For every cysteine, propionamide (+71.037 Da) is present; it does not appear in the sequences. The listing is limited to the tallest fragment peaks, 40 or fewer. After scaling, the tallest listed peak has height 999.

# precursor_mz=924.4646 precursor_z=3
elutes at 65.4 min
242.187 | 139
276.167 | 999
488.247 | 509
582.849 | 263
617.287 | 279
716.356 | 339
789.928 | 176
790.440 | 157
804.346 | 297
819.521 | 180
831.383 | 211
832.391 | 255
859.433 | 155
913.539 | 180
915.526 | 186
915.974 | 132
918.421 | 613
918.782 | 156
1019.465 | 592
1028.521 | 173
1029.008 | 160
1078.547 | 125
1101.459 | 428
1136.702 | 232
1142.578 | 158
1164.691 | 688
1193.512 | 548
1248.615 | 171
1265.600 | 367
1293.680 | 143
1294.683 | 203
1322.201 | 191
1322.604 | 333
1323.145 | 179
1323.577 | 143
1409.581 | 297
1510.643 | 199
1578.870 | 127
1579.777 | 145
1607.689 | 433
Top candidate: KLGPGRPLPTFPTSECTSDVEPDTR
Confidence: almost certain
Alternative assignments: nothing close
Modifications: only the fixed ones
Calculated monoisotopic mass: 2770.3596 Da
Precursor mass error: +4.5 ppm
Share of listed intensity explained: 72%
Bond coverage: 13 of 24
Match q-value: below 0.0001
Source protein: ATP-dependent RNA helicase DDX54 (DDX54, Q8TDD1)
Protein's organism: Homo sapiens
Fragment ions: y2 276.167, y4 488.247, y5 617.287, y6 716.356, y7 831.383, y8 918.421, y9 1019.465, y10 1193.512, y12 1409.581, y13 1510.643, y14 1607.689, y14++ 804.346, y23++ 1265.600, b2 242.187, b8 819.521, b11 1164.691, b11++ 582.849, b15 1578.870, b15++ 789.928, b19++ 1028.521, b21++ 1142.578, b23++ 1248.615, a11 1136.702, precursor-NH3+++ 918.782

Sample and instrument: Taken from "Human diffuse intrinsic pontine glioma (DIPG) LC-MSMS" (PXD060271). Biological source: Homo sapiens. Protein digestion was performed with trypsin. The peptide ions were fragmented by HCD; the mass spectrometer was Q Exactive HF.